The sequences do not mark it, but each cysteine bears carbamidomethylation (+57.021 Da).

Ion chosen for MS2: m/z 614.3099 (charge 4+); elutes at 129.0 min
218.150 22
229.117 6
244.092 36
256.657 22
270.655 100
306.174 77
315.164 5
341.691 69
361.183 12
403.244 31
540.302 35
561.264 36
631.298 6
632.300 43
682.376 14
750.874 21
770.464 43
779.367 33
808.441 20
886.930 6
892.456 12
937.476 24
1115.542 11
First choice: RVFHAAFSTEDQKEGMAAFIAK
Confidence in the match: 90%
Modified residues: none
Molecular formula: C110H168N30O32S
Error: -2.3 ppm
Intensity explained: 60%
Precursor neutral mass: 2453.210 Da
Ions assigned: y2 = 218.150, b4++ = 270.655, b5++ = 306.174, KEG internal = 315.164, b6++ = 341.691, b3 = 403.244, b4 = 540.302, b11++ = 631.298, b6 = 682.376, y8 = 808.441, y16++ = 886.930, y9 = 937.476
Probable co-eluting peptide: AGDVVGDHTVLFAAEGER/3 at m/z 614.97, with b3 = 244.092, y3 = 361.183, y5 = 561.264, y6 = 632.300, y7 = 779.367, y8 = 892.456

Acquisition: Material from Pseudomonas putida KT2440 was analysed. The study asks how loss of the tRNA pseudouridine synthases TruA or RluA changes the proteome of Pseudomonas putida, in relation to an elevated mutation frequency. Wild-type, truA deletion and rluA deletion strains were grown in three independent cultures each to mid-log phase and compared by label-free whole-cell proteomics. Proteolysis was carried out with trypsin. Mass spectrometer used: LTQ Orbitrap XL.